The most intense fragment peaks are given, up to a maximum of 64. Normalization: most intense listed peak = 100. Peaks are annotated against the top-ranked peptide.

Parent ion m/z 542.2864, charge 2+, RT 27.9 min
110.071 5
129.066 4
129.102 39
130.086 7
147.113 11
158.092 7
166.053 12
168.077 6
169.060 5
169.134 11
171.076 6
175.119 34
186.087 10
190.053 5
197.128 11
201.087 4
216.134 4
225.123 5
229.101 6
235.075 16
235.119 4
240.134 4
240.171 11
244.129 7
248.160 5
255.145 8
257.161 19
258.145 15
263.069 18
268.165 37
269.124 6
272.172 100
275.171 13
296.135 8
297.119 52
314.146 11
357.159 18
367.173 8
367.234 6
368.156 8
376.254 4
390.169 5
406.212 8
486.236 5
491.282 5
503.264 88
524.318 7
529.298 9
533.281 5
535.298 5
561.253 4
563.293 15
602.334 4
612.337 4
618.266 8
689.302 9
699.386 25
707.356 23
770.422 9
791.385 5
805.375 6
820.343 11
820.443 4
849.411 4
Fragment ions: y1 = 147.113, y2 = 275.171, y3 = 406.212, y4 = 503.264, y5 = 602.334, y6 = 699.386, y7 = 770.422, b2 = 186.087, b3 = 314.146, y1-H2O = 129.102, y1-NH3 = 130.086, y2-H2O = 257.161, y2-NH3 = 258.145, y4-NH3 = 486.236, b2-H2O = 168.077, b2-NH3 = 169.060, b3-H2O = 296.135, b3-NH3 = 297.119, b4-H2O = 367.173, b4-NH3 = 368.156, b6-H2O = 563.293, b8-H2O = 791.385, a2 = 158.092, precursor-H2O++ = 533.281, int(APV) = 268.165, int(PMQ) = 357.159
Peptide: QGQAPVPMQK
Confidence: high
Also possible: none
Elemental formula: C46H78N14O14S
Precursor error: +3.7 ppm
Share of listed intensity explained: 52%
Bond coverage: 8 of 9
Protein match: SH2 domain-containing protein 2A (SH2D2A, Q9NP31)
Measured neutral mass: 1082.558 Da

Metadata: Source species: Homo sapiens. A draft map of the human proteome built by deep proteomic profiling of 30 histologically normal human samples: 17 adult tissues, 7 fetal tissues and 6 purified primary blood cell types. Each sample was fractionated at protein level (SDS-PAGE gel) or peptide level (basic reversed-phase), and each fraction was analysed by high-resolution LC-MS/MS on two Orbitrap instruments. Sample conditions: clinical group: histologically normal; time: adult; material: CD8+ T cells; extract: SDS-PAGE gel protein fractionation; method: gel fractionation, LTQ Orbitrap Elite; fraction: 14. Enzyme used for proteolysis: trypsin. The spectra were recorded with HCD fragmentation.